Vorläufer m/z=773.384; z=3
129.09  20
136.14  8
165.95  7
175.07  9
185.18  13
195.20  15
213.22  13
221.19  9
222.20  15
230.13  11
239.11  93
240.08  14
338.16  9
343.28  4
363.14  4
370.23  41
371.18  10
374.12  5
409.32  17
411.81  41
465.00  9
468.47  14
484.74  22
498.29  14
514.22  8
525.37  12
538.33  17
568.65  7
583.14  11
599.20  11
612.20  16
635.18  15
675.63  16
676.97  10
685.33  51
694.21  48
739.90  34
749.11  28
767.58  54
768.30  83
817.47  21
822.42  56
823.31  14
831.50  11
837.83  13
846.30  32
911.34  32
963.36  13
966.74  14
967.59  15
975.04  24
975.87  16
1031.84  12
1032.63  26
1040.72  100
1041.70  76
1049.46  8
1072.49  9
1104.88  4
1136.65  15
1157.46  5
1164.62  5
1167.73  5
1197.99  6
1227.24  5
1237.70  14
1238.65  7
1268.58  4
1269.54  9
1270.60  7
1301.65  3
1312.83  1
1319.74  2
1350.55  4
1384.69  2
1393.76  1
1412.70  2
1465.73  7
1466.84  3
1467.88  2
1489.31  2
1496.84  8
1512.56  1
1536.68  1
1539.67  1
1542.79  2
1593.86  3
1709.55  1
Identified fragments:
ion	m/z
y1 +R	175.07
y2 +Y	338.16
y3 +A	409.32
y4 +E	538.33
y5 +F	685.33
y5++	343.28
y6 +H	822.42
y6++	411.81
y7++ +I	468.47
y8 +N	1049.46
y8++	525.37
y9 +S	1136.65
y9++	568.65
y10 +T	1237.70
y12 +DI	1465.73
y13 +K	1593.86
y15++ +NI	911.34
y16++ +Q	975.04
y17++ +M	1040.72
y17+++	694.21
b2 +TH	239.11
b3 +M	370.23
b4 +Q	498.29
b5 +N	612.20
b6++ +I	363.14
b8++ +KD	484.74
b11 +ITS	1269.54
b11++	635.18
b13 +NI	1496.84
b13++	749.11
b14++ +H	817.47
b18++	1072.49
b2-H2O	221.19
b10-H2O	1164.62
y18+++ or b13-H2O++	739.90
prec-H2O+++	767.58
immonium Y	136.14
b3 M+1	371.18
y6 M+1	823.31
y10 M+1	1238.65
b11 M+1	1270.60
y12 M+1	1466.84
Sequence: THMQNIKDITSNIHFEAYR - 0.99
Calculated monoisotopic mass: 2317.1273 Da
Cleavages seen: 17 of 18
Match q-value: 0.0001
Protein's organism: Mus musculus
Precursor neutral mass: 2317.130 Da

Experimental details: Material from Mus musculus was analysed. Conditions of this sample: strain: Swiss; material: brain synaptic membrane fraction; time: postnatal day 15; extract: immunoprecipitation, on-bead tryptic digest. Digestion: trypsin. Fragmentation: HCD; instrument: Orbitrap Fusion Lumos. Low-resolution MS/MS; allow 0.5 m/z on fragment masses.